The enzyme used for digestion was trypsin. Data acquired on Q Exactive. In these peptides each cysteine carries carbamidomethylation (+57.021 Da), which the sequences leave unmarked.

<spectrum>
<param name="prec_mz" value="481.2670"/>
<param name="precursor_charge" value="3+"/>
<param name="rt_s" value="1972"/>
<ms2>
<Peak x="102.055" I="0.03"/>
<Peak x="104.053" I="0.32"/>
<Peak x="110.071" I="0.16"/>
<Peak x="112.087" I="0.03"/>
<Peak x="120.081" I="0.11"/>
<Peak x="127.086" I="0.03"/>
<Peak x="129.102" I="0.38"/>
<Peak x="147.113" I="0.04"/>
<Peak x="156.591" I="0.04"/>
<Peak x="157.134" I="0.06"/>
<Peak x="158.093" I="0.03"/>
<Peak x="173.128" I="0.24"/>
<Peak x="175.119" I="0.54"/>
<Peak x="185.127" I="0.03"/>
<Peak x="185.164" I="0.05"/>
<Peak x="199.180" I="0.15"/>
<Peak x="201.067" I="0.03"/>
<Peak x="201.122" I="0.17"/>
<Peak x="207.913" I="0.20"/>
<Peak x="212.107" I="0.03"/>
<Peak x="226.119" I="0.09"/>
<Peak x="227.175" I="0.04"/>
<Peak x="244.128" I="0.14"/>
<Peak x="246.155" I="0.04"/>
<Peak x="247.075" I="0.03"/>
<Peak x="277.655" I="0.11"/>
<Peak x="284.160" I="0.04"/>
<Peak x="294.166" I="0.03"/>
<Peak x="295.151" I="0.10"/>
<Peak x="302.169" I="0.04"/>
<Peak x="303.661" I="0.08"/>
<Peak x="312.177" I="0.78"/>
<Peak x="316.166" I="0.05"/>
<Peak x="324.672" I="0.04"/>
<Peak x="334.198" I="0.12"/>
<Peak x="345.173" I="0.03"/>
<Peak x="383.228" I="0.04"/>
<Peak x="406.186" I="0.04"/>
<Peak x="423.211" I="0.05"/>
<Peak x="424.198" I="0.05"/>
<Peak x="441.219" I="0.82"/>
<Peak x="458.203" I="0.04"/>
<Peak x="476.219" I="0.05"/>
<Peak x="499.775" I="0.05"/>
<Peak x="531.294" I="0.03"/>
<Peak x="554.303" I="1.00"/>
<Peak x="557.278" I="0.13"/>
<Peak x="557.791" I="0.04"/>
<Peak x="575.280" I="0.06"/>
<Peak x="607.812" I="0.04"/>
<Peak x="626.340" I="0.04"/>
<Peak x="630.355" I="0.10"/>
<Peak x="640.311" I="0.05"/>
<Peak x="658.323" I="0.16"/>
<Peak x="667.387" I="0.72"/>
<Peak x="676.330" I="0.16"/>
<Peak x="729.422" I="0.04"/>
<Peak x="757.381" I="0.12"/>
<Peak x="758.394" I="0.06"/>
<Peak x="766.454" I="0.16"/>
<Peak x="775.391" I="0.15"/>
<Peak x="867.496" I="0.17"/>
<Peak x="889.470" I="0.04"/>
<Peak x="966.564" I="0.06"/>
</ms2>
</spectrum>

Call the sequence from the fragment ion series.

The precursor ion at m/z 481.2670 carries charge 3+, so its neutral mass is 1440.779 Da.

y fragments, read from the C-terminus, starting with one water and one proton (19.018):
y1 175.119: +156.101 = R
y2 312.177: +137.058 = H
y3 441.219: +129.042 = E
y4 554.303: +113.084 = L/I
y5 667.387: +113.084 = L/I
y6 766.454: +99.067 = V
y7 867.496: +101.042 = T
y8 966.564: +99.068 = V
Whole peptide (MH+) minus the last y ion: 475.22 = a gap, not read here

b series from the N-terminal end, starting value H+ (1.007):
b2 247.075: +246.068 = perhaps D + M (order unknown)
b4 476.219: +229.144 = perhaps K + T (order unknown)
b5 575.280: +99.061 = V
b6 676.330: +101.050 = T
b7 775.391: +99.061 = V

The steps fix [246.068 Da][229.144 Da]VTVLLEHR, where a mass stands for residues that they leave open. Mass does not tell L from I, so L stands for either.

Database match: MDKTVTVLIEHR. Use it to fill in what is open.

MD weighs 246.067, for the gap of 246.068.
KT weighs 229.143, for the gap of 229.144.
Its calculated mass is 1440.776 Da, and the precursor gives 1440.779.

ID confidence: very strong
Fragment matches: imm(E) (102.055), imm(M) (104.053), imm(H) (110.071), imm(R-17) (112.087), y2^2 (156.591), y1-17 (158.093), internal TV-28 (173.128), y1 (175.119), internal LI-28 (199.180), internal TV (201.122), y3-18^2 (212.107), internal LI (227.175), internal DK (244.128), b2 (247.075), y4^2 (277.655), internal TVT-18 (284.160), y2-18 (294.166), y2-17 (295.151), internal TVT (302.169), y2 (312.177), y5^2 (334.198), internal DKT (345.173), y3-18 (423.211), y3-17 (424.198), y3 (441.219), b4-18 (458.203), b4 (476.219), y4 (554.303), b5-18 (557.278), b5 (575.280), b6-18 (658.323), y5 (667.387), b6 (676.330), b7-18 (757.381), y6 (766.454), b7 (775.391), y7 (867.496), y8 (966.564)